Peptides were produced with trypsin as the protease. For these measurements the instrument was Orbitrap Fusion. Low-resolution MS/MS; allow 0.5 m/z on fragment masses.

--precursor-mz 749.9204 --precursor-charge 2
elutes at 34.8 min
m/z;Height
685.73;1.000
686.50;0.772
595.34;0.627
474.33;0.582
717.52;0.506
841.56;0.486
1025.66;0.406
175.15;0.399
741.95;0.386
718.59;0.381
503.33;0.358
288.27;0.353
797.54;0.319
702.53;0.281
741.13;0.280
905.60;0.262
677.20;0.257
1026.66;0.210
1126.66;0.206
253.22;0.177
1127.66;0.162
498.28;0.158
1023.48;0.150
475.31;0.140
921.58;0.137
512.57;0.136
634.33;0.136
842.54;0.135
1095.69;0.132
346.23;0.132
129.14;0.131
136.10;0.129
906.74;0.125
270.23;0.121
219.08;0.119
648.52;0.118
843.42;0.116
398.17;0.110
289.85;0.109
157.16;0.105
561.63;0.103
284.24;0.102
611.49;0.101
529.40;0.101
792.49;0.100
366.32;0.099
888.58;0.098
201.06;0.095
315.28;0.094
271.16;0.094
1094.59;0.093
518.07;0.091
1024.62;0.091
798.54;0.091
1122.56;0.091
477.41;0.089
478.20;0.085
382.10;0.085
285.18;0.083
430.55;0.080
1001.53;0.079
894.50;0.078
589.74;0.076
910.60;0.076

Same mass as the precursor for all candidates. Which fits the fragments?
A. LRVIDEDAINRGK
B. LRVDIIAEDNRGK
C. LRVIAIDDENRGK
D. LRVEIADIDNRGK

D

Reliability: 99%
Peak annotations:
y4	474.33
b9	1025.66
b7	797.54
y6	702.53
prec-18(2+)	741.13
b9+i	1026.66
b2-17	253.22
b4	498.28
y4+i	475.31
y1-18	129.14
b2	270.23
b5	611.49
y8	888.58
b7+i	798.54
b10-17	1122.56
y9	1001.53
b8	910.60